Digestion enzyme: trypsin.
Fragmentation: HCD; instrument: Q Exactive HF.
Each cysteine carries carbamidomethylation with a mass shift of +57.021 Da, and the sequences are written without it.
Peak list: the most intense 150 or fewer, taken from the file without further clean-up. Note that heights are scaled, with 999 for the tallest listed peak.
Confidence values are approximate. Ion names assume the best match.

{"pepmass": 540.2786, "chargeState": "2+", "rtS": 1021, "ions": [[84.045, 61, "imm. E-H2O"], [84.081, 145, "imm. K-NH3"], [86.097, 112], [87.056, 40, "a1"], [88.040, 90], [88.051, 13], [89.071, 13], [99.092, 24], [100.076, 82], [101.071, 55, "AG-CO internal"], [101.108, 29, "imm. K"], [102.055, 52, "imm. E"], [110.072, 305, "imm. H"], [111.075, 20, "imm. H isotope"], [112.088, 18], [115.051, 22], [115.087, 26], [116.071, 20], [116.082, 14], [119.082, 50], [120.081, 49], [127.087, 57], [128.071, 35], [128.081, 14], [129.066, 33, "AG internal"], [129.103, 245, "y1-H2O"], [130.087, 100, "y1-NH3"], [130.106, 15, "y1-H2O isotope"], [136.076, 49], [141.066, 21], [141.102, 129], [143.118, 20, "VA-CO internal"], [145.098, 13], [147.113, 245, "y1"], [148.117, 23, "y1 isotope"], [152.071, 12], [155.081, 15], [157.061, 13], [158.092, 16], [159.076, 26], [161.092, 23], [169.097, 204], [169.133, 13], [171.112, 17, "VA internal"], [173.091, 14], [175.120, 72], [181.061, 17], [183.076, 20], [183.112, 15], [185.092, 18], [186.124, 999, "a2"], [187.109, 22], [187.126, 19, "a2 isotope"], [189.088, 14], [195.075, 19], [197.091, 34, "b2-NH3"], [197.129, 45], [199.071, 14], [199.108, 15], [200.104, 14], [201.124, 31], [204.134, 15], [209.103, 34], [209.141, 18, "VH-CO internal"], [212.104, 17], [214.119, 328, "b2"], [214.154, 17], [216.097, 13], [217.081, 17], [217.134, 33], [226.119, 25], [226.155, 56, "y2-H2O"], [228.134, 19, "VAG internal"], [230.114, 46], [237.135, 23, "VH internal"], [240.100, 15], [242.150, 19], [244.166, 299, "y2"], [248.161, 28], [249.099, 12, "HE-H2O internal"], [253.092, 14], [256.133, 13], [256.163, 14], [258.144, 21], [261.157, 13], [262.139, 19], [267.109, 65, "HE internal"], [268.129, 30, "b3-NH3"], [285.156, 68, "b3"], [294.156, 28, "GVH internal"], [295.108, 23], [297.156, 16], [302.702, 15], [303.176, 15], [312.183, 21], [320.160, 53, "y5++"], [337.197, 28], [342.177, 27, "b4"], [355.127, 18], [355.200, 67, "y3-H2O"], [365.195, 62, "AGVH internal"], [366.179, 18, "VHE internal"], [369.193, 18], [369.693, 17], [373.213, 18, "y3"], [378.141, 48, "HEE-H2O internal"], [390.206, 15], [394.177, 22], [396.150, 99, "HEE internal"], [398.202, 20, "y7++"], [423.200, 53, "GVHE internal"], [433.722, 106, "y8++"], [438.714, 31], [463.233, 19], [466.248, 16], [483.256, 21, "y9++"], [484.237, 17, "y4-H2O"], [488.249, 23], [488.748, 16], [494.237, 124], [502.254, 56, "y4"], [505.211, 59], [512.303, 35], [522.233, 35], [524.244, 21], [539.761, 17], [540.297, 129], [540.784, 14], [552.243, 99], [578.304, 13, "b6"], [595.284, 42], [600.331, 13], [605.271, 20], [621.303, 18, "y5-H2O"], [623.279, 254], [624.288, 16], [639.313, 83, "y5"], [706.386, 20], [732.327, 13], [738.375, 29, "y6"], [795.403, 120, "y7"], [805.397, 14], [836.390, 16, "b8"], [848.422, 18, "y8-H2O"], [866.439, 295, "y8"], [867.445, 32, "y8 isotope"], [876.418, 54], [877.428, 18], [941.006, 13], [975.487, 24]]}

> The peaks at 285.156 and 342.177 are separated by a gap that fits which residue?
Gap: 57.021 | Match: glycine (G) | Residue mass: 57.021

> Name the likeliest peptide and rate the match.
NVAGVHEEPK
Match confidence: high

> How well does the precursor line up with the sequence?
theoretical_mz=540.2776; error=+1.8 ppm.

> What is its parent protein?
HIG1 domain-containing protein (CELE_M05D6.5, Q21524, Caenorhabditis elegans), residues 10 to 19.